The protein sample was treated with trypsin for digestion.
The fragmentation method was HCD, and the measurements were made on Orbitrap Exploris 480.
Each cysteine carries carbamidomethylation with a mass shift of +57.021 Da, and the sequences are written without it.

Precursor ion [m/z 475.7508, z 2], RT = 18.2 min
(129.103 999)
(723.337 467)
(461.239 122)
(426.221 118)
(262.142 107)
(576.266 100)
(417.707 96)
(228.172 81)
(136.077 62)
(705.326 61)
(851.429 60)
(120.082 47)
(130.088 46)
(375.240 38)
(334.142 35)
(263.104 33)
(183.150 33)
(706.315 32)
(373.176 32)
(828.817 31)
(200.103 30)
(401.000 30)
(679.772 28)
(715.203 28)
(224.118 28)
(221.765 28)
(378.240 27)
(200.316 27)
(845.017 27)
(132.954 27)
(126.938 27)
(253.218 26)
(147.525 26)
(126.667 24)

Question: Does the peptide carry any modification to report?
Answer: No modifications to list.

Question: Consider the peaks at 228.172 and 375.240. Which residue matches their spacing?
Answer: The gap comes to 147.068. The residue that fits is phenylalanine (F), residue mass 147.068.

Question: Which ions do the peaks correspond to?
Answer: {"262.142": "y2", "461.239": "y4", "576.266": "y5", "723.337": "y6", "851.429": "y7", "426.221": "y7^2+", "228.172": "b2", "375.240": "b3", "129.103": "y1-H2O", "130.088": "y1-NH3", "373.176": "y3-NH3", "705.326": "y6-H2O", "706.315": "y6-NH3", "417.707": "y7-NH3^2+", "200.103": "internal AQ", "263.104": "internal FD", "334.142": "internal FDA", "120.082": "immonium F"}

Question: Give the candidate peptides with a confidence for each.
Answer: VKFDAQDK - firm